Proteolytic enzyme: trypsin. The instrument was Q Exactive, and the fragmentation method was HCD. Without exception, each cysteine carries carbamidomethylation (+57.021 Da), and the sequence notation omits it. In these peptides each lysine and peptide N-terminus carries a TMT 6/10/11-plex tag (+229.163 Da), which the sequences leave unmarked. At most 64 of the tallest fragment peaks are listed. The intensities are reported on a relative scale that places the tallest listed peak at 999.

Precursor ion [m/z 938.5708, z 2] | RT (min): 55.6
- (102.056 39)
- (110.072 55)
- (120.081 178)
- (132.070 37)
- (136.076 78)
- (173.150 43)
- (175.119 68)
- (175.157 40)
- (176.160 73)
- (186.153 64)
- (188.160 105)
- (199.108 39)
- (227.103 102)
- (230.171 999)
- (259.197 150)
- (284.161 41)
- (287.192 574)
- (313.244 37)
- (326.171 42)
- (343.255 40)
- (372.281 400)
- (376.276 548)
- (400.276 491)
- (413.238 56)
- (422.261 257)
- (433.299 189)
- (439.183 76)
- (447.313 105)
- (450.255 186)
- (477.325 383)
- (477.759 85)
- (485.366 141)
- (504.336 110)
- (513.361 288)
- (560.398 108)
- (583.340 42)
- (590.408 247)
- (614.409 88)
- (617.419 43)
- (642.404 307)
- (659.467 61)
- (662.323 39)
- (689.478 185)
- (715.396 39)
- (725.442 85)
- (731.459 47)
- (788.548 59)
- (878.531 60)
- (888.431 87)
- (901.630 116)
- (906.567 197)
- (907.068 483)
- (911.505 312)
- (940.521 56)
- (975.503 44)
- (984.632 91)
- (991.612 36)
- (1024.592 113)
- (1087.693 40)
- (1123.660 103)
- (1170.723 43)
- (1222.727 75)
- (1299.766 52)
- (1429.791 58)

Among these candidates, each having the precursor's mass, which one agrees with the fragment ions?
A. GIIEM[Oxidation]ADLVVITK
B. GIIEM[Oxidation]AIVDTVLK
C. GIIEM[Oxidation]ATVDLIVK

GIIEM[Oxidation]ADLVVITK, candidate A.

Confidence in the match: confident
Peak labels:
mz,ion
376.276,y1
477.325,y2
590.408,y3
689.478,y4
788.548,y5
901.630,y6
1087.693,y8
287.192,b1
400.276,b2
513.361,b3
642.404,b4
975.503,b7
1299.766,y10-CH4SO
725.442,b5-CH4SO
911.505,b7-CH4SO
1024.592,b8-CH4SO
1123.660,b9-CH4SO
1222.727,b10-CH4SO
259.197,a1
372.281,a2
485.366,a3
614.409,a4
906.567,precursor-CH4SO²⁺
102.056,imm. E
230.171,cleaved tag